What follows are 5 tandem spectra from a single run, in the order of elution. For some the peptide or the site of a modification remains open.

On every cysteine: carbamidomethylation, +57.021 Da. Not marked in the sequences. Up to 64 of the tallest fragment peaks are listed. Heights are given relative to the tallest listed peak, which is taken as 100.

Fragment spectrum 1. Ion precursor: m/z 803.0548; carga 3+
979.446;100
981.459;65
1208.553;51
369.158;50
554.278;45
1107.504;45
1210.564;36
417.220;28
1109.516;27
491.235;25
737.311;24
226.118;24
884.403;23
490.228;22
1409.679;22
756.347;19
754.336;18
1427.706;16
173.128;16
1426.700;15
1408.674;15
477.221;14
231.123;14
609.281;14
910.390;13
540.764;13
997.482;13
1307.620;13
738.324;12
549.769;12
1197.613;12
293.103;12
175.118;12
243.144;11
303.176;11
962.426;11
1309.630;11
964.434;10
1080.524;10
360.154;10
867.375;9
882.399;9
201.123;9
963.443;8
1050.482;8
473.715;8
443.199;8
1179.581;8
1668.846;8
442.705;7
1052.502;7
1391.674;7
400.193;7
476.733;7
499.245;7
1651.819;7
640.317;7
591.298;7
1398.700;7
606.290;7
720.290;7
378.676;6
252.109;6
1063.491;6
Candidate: NDKHNFQLTVTGAP[Oxidation]QWHNQR (prob. 65%); or NDKHNFQLTVTGAPQW[Oxidation]HNQR (prob. 10%)
Too few site-determining ions to place the modification firmly.
Peak assignments for the leading candidate:
979.446;100 "?"
981.459;65 "y7"
1208.553;51 "?"
369.158;50 "?"
554.278;45 "y4"
1107.504;45 "?"
1210.564;36 "y10"
417.220;28 "y3"
1109.516;27 "y9"
491.235;25 "y7 2+"
737.311;24 "?"
226.118;24 "?"
884.403;23 "b7"
490.228;22 "?"
1409.679;22 "b13-NH3"
756.347;19 "b6"
754.336;18 "?"
1427.706;16 "b13 13C"
173.128;16 "internal-TV-CO"
1426.700;15 "b13"
1408.674;15 "b13-H2O"
477.221;14 "b4-H2O"
231.123;14 "?"
609.281;14 "b5"
910.390;13 "?"
540.764;13 "b9-H2O 2+"
997.482;13 "b8"
1307.620;13 "?"
738.324;12 "b6-H2O"
549.769;12 "b9 2+"
1197.613;12 "b10"
293.103;12 "?"
175.118;12 "y1"
243.144;11 "?"
303.176;11 "y2"
962.426;11 "?"
1309.630;11 "y11"
964.434;10 "y7-NH3"
1080.524;10 "b9-H2O"
360.154;10 "?"
867.375;9 "b7-NH3"
882.399;9 "?"
201.123;9 "internal-TV"
963.443;8 "?"
1050.482;8 "?"
473.715;8 "?"
443.199;8 "?"
1179.581;8 "b10-H2O"
1668.846;8 "?"
442.705;7 "b7 2+"
1052.502;7 "y8"
1391.674;7 "?"
400.193;7 "y3-NH3"
476.733;7 "?"
499.245;7 "b8 2+"
1651.819;7 "y14"
640.317;7 "?"
591.298;7 "?"
1398.700;7 "a13"
606.290;7 "?"
720.290;7 "?"
378.676;6 "b6 2+"
252.109;6 "internal-HN"
1063.491;6 "?"

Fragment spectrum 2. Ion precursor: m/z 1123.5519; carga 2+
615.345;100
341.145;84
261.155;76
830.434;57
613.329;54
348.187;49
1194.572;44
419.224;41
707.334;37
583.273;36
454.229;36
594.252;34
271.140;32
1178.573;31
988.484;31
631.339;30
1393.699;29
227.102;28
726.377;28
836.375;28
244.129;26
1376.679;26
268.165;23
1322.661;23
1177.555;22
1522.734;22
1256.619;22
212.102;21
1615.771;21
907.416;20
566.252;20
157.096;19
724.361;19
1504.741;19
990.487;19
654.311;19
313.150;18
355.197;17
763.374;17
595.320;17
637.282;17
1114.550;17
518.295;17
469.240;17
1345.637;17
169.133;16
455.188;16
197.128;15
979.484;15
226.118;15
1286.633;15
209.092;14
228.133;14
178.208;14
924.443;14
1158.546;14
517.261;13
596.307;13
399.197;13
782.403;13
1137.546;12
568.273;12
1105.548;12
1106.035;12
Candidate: none found

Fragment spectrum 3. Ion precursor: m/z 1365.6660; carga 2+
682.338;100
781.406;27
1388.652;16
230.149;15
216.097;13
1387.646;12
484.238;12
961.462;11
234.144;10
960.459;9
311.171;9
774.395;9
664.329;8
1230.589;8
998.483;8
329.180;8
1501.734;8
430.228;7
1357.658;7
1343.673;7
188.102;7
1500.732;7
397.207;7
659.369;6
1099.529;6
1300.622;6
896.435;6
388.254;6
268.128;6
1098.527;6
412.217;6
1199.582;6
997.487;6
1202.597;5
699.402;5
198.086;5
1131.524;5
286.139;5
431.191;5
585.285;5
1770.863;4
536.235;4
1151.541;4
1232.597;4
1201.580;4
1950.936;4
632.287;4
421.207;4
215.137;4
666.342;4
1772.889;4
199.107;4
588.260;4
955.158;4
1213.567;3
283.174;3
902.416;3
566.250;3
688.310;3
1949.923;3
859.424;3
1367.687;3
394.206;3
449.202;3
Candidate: no confident match

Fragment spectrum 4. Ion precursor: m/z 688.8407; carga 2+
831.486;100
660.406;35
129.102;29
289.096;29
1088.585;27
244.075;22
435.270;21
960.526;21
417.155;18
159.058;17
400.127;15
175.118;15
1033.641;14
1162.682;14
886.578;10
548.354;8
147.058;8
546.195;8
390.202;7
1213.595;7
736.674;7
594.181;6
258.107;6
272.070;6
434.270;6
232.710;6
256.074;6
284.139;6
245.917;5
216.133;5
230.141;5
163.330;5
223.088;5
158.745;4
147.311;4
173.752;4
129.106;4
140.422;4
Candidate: [Carbamyl]-MNQEPWLFLR (prob. 70%)
Peak assignments:
831.486;100 "y6"
660.406;35 "?"
129.102;29 "?"
289.096;29 "b2"
1088.585;27 "y8"
244.075;22 "?"
435.270;21 "y3"
960.526;21 "y7"
417.155;18 "b3"
159.058;17 "?"
400.127;15 "b3-NH3"
175.118;15 "y1"
1033.641;14 "?"
1162.682;14 "?"
886.578;10 "?"
548.354;8 "y4"
147.058;8 "a1"
546.195;8 "b4"
390.202;7 "?"
1213.595;7 "?"
736.674;7 "?"
594.181;6 "?"
258.107;6 "internal-QE"
272.070;6 "b2-NH3"
434.270;6 "?"
232.710;6 "?"
256.074;6 "?"
284.139;6 "internal-PW"
245.917;5 "?"
216.133;5 "?"
230.141;5 "?"
163.330;5 "?"
223.088;5 "?"
158.745;4 "?"
147.311;4 "?"
173.752;4 "?"
129.106;4 "?"
140.422;4 "?"

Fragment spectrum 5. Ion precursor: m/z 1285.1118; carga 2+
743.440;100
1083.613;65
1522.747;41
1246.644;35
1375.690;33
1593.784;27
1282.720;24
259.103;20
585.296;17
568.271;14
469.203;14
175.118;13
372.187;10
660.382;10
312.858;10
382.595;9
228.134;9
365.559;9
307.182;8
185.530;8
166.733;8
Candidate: SGNLNVDEFAFEM[Dioxidation]PSGVPASLLSR (prob. 40%)
Peak assignments:
743.440;100 "y7"
1083.613;65 "y11"
1522.747;41 "y14"
1246.644;35 "y12"
1375.690;33 "y13"
1593.784;27 "y15"
1282.720;24 "?"
259.103;20 "b3"
585.296;17 "b6"
568.271;14 "b6-NH3"
469.203;14 "b5-NH3"
175.118;13 "y1"
372.187;10 "b4"
660.382;10 "?"
312.858;10 "?"
382.595;9 "?"
228.134;9 "internal-NL"
365.559;9 "?"
307.182;8 "?"
185.530;8 "?"
166.733;8 "?"

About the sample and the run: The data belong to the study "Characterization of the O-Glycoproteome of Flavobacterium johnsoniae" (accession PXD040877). The sample was sourced from Flavobacterium johnsoniae UW101. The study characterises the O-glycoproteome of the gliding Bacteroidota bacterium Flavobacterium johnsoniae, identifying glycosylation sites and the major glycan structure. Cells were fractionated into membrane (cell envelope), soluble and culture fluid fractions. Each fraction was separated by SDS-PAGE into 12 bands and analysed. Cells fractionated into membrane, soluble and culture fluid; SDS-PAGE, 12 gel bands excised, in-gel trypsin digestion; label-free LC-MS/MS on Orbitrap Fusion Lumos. Experimental condition: strain: UW101; extract: SDS-PAGE gel bands, trypsin digest. Peptides were produced with trypsin as the protease. The spectra were recorded on Orbitrap Fusion Lumos.